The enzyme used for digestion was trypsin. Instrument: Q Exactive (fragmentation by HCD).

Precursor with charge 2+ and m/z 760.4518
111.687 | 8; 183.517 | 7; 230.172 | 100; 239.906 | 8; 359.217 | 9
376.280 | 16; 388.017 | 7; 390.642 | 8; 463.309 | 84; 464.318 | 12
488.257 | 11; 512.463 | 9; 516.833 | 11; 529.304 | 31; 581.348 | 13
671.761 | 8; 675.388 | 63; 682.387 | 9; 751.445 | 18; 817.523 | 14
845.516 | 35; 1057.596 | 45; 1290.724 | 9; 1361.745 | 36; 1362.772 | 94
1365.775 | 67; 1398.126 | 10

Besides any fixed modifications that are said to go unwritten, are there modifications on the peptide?
Yes, it has a TMT 6/10/11-plex tag on the N-terminus, a TMT 6/10/11-plex tag on K3 and a TMT 6/10/11-plex tag on K7.

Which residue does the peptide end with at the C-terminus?
Lysine [K].

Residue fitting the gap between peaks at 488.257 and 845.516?
A difference of 357.259 is observed; it matches lysine (K) with a TMT 6/10/11-plex tag, residue mass 357.258.

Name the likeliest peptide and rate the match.
[+229.1629]-EEK[+229.1629]PDSK[+229.1629]
Estimated confidence: 98%

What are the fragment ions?
230.172 → cleaved tag
359.217 → b1
376.280 → y1
463.309 → y2
488.257 → b2
516.833 → y5(2+)
529.304 → b5(2+)
581.348 → y6(2+)
675.388 → y4
751.445 → precursor-18(2+)
817.523 → a3
845.516 → b3
1057.596 → b5

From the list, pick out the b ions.
b1, b2, b3 and b5.

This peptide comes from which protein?
Putative protein FAM10A4 (ST13P4, Q8IZP2), residues 54 to 60 (shared; other genes: 2).

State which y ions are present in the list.
y1, y2, y4, y5 and y6.

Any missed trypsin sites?
Zero.